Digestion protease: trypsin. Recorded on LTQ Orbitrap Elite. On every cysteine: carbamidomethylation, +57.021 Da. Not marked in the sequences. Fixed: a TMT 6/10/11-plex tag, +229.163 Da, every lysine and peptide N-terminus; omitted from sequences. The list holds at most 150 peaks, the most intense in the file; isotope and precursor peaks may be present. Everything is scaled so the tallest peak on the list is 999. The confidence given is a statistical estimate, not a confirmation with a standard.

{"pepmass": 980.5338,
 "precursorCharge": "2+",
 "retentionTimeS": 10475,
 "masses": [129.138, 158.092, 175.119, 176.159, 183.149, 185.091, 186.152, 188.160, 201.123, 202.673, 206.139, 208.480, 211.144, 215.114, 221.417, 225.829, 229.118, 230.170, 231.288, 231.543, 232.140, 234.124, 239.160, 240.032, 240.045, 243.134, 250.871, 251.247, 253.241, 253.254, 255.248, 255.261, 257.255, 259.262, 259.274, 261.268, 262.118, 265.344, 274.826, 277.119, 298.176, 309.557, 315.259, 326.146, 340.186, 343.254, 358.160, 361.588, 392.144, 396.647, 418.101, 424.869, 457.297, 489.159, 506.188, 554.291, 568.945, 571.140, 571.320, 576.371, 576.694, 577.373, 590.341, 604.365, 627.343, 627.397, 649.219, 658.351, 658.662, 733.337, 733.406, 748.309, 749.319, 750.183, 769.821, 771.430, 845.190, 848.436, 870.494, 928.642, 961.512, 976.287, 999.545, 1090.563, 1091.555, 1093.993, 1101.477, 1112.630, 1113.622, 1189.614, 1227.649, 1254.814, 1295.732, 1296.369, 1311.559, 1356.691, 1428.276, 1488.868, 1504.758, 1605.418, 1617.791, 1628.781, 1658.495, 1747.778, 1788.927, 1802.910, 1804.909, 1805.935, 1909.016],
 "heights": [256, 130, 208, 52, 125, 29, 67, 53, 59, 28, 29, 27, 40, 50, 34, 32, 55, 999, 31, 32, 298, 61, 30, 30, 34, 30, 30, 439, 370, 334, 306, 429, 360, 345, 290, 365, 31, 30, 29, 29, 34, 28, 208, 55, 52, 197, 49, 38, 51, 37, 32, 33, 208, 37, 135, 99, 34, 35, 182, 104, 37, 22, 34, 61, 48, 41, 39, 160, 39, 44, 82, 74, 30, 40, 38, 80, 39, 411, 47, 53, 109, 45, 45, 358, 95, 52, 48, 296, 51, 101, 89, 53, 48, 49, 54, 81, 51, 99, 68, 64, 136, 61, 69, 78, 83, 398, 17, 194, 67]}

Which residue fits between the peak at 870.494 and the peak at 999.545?
The distance between the peaks is 129.051, which fits the residue mass of glutamate (E), 129.043.

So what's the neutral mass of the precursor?
Neutral mass: 1959.053 Da; formula: (m/z − 1.00728) × 2.

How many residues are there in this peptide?
Peptide length = 15 residues.

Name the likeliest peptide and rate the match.
INFEDLEVISPIEGR
Confidence in the match: confident, 99%

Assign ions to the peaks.
129.138 (tag reporter), 158.092 (y1-17), 175.119 (y1), 215.114 (y2-17), 230.170 (whole tag), 232.140 (y2), 298.176 (internal ISP), 315.259 (a1), 340.186 (internal PIE), 343.254 (b1), 358.160 (internal EDL), 392.144 (internal FED), 457.297 (b2), 506.188 (internal NFED), 554.291 (y5-17), 571.320 (y5), 576.371 (a3), 577.373 (a3 iso1), 604.365 (b3), 658.351 (y6), 733.406 (b4), 771.430 (y7), 848.436 (b5), 870.494 (y8), 961.512 (b6), 999.545 (y9), 1090.563 (b7), 1112.630 (y10), 1189.614 (b8), 1227.649 (y11), 1356.691 (y12), 1617.791 (y14)